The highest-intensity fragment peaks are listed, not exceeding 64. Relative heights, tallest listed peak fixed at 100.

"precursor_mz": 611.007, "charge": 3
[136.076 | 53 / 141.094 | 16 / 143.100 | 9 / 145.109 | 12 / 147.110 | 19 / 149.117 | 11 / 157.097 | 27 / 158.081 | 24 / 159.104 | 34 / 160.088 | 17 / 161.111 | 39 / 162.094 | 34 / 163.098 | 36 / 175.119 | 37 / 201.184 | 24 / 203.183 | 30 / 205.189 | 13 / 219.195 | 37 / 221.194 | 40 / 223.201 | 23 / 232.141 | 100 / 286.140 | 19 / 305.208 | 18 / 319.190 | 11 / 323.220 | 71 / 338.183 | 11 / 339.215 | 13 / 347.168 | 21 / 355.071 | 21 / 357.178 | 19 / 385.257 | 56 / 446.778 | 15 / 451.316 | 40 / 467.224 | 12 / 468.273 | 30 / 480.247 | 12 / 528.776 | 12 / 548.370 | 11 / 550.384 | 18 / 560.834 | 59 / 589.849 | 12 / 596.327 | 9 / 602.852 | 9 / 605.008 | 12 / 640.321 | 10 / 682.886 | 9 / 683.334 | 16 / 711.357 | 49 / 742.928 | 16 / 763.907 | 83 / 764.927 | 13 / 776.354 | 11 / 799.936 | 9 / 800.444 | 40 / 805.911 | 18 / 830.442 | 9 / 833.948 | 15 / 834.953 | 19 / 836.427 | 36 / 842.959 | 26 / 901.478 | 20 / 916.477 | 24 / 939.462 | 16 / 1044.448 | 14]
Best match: [iTRAQ8plex]-YQDVEIK[iTRAQ8plex]N[Deamidated]GR - secure, 99%
Chemical formula: C66[13C]14H131N21[15N]2O25
Explained intensity: 29%
Bond coverage: 7 of 9
Peak annotations:
[136.076 | 53 [imm. Y] / 141.094 | 16 [unknown] / 143.100 | 9 [unknown] / 145.109 | 12 [unknown] / 147.110 | 19 [unknown] / 149.117 | 11 [unknown] / 157.097 | 27 [unknown] / 158.081 | 24 [unknown] / 159.104 | 34 [unknown] / 160.088 | 17 [unknown] / 161.111 | 39 [unknown] / 162.094 | 34 [unknown] / 163.098 | 36 [unknown] / 175.119 | 37 [y1] / 201.184 | 24 [unknown] / 203.183 | 30 [unknown] / 205.189 | 13 [unknown] / 219.195 | 37 [unknown] / 221.194 | 40 [unknown] / 223.201 | 23 [unknown] / 232.141 | 100 [y2] / 286.140 | 19 [unknown] / 305.208 | 18 [unknown] / 319.190 | 11 [unknown] / 323.220 | 71 [unknown] / 338.183 | 11 [unknown] / 339.215 | 13 [unknown] / 347.168 | 21 [y3] / 355.071 | 21 [unknown] / 357.178 | 19 [unknown] / 385.257 | 56 [unknown] / 446.778 | 15 [y5++] / 451.316 | 40 [unknown] / 467.224 | 12 [unknown] / 468.273 | 30 [b1] / 480.247 | 12 [unknown] / 528.776 | 12 [unknown] / 548.370 | 11 [unknown] / 550.384 | 18 [unknown] / 560.834 | 59 [y7++] / 589.849 | 12 [unknown] / 596.327 | 9 [b2] / 602.852 | 9 [unknown] / 605.008 | 12 [prec-H2O+++] / 640.321 | 10 [unknown] / 682.886 | 9 [unknown] / 683.334 | 16 [unknown] / 711.357 | 49 [b3] / 742.928 | 16 [b7++] / 763.907 | 83 [unknown] / 764.927 | 13 [unknown] / 776.354 | 11 [unknown] / 799.936 | 9 [unknown] / 800.444 | 40 [b8++] / 805.911 | 18 [unknown] / 830.442 | 9 [unknown] / 833.948 | 15 [unknown] / 834.953 | 19 [unknown] / 836.427 | 36 [unknown] / 842.959 | 26 [unknown] / 901.478 | 20 [unknown] / 916.477 | 24 [unknown] / 939.462 | 16 [b5] / 1044.448 | 14 [unknown]]

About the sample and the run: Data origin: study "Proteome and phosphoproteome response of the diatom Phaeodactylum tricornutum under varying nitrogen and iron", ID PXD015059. Source organism: Phaeodactylum tricornutum. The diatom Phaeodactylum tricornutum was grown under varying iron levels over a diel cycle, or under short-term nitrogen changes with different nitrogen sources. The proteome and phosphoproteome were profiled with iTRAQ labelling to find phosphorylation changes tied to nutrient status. The sample: material: cells. The enzyme used for digestion was trypsin. Instrument | LTQ Orbitrap Velos.